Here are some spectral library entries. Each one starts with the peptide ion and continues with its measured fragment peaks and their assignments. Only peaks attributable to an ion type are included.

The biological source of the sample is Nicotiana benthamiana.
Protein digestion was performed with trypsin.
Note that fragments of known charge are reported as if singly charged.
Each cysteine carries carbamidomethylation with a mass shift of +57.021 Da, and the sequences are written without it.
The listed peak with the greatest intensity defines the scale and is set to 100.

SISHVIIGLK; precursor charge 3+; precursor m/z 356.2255
110.071 10 immonium H
129.102 23 y1-H2O
130.086 18 y1-NH3
147.113 33 y1
173.128 100 a2
197.103 8 int. SH-CO
201.123 8 b2
225.098 36 int. SH
317.218 17 y3
324.167 19 int. SHV
425.214 6 b4
430.302 17 y4
437.250 6 int. ISHV
543.386 18 y5
642.454 37 y6
779.514 32 y7
866.545 68 y8
Estimated confidence: 99%